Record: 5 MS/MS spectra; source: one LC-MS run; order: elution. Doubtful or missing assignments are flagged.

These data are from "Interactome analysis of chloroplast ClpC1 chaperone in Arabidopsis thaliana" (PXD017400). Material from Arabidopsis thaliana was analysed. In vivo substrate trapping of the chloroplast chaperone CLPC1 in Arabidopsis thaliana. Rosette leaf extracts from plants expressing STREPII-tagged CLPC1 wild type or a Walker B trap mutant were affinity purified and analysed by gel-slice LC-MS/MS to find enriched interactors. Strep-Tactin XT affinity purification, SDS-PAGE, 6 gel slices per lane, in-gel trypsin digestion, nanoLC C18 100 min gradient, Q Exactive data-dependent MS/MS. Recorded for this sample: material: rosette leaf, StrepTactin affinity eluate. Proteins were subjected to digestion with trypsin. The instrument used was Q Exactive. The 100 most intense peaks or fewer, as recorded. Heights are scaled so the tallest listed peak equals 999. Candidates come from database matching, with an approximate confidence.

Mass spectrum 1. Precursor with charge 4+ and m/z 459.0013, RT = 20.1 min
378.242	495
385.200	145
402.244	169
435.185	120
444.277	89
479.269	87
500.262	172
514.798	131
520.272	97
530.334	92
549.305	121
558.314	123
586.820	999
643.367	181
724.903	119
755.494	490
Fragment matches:
378.242 → y7^2
385.200 → b4
402.244 → y4
479.269 → y9^2
514.798 → y10^2
530.334 → y5
549.305 → y11-H2O^2
558.314 → y11^2
586.820 → y12^2
643.367 → y13^2
724.903 → y14^2
755.494 → y7
Match: AIAEYLGSASDPKKPTGK - 90%
Specificity: one end was not made by the enzyme

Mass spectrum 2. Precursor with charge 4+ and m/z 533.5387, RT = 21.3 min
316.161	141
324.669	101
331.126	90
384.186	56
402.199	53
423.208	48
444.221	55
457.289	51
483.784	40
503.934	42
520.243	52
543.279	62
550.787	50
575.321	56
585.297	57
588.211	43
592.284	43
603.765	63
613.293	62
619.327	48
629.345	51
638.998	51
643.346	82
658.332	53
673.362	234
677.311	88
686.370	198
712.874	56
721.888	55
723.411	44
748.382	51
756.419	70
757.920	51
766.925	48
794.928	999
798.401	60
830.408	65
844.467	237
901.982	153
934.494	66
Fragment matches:
331.126 → int. GGTD
543.279 → b6
794.928 → y14^2
844.467 → y15^2
901.982 → y16^2
Match: LGGTDVGSVNKDK[+57.0215]EVTEVVK - 10%; LGGTDVGSVNK[+57.0215]DKEVTEVVK - 10%; LGGTDVGSVNKDKE[+57.0215]VTEVVK - 5%; something else - 75%

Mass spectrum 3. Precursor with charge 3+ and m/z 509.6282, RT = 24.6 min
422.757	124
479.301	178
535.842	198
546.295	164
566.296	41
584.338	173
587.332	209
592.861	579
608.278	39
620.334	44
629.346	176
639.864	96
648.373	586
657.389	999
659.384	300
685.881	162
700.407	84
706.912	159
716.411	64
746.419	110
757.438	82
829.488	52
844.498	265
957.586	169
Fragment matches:
422.757 → y6^2
479.301 → y7^2
535.842 → y8^2
546.295 → y4
584.338 → y9-NH3^2
592.861 → y9^2
648.373 → y10-H2O^2
657.389 → y10^2
659.384 → y5
706.912 → y11^2
844.498 → y6
957.586 → y7
Match: GGVENLLK[+57.0215]LENRK - 70%; something else - 30%

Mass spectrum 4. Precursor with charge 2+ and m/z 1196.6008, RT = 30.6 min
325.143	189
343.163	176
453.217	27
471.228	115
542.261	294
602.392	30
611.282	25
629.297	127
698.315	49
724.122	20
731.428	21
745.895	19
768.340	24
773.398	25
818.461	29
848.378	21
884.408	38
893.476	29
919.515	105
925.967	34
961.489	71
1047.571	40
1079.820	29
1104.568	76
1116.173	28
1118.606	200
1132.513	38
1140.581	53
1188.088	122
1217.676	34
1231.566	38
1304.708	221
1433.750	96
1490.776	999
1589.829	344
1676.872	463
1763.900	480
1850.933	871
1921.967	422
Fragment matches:
343.163 → b4
453.217 → b5-H2O
471.228 → b5
542.261 → b6
602.392 → y5
611.282 → b7-H2O
629.297 → b7
698.315 → b8-H2O
731.428 → y6
745.895 → y14^2
818.461 → y7
884.408 → b10-H2O
919.515 → y8
925.967 → y18^2
961.489 → y19^2
1047.571 → y9
1104.568 → y22^2
1118.606 → y10
1188.088 → parent-NH3^2
1217.676 → y11
1304.708 → y12
1433.750 → y13
1490.776 → y14
1589.829 → y15
1676.872 → y16
1763.900 → y17
1850.933 → y18
1921.967 → y19
Match: [+42.0106]-AASAQASSSVGESVAQTSEKDVLK - 85%; something else - 15%

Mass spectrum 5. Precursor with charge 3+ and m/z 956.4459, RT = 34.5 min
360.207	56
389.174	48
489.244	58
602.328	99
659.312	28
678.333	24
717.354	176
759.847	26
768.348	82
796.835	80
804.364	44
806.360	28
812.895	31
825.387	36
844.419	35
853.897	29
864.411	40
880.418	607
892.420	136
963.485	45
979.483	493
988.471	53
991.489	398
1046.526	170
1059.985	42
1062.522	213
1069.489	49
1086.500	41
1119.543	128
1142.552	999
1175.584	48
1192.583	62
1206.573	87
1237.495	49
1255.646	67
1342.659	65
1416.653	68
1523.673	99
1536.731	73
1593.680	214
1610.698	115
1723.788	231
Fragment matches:
360.207 → y3
489.244 → y4
602.328 → y5
717.354 → y6
796.835 → b16-H2O^2
880.418 → y7
892.420 → b8
979.483 → y8
991.489 → b9
1062.522 → b10
1119.543 → b11
1142.552 → y9
1206.573 → b12
1255.646 → y10
1342.659 → y11
1523.673 → b15
1593.680 → b16-NH3
1610.698 → b16
1723.788 → b17
Match: FSTDGREVVAGSSDDSIYVYDLEANR at M+2 - 99%